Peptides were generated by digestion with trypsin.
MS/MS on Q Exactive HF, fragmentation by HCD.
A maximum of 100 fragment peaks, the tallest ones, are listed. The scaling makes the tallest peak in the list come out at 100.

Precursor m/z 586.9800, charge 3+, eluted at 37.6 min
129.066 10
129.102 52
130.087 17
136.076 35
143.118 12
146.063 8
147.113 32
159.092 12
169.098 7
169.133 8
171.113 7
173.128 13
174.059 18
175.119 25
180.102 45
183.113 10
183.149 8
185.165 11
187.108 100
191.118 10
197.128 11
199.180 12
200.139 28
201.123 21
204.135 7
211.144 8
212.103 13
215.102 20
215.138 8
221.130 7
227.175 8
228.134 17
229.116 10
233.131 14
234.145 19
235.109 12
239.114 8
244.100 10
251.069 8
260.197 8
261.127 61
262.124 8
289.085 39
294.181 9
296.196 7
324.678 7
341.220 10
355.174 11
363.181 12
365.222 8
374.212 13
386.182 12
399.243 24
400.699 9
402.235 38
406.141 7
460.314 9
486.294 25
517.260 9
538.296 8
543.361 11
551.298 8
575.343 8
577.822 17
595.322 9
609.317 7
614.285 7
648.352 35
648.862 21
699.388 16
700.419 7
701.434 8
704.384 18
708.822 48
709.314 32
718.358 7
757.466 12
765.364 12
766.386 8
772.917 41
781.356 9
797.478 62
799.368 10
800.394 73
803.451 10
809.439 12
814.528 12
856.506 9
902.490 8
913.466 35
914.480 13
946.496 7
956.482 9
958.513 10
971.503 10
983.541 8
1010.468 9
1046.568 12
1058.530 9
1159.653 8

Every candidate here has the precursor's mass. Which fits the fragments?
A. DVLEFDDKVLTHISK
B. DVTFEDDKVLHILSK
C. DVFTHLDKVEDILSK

DVFTHLDKVEDILSK (C). b and y ions matched: 6 for A, 6 for B and 14 for C.

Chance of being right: 99%
Peaks accounted for: 129.102 = y1-H2O; 130.087 = y1-NH3; 147.113 = y1; 187.108 = a2; 215.102 = b2; 234.145 = y2; 386.182 = FTH internal; 402.235 = y7²⁺; 460.314 = y4; 575.343 = y5; 648.862 = y11²⁺; 699.388 = y12²⁺; 704.384 = y6; 772.917 = y13²⁺; 803.451 = y7; 956.482 = b8; 1046.568 = y9; 1159.653 = y10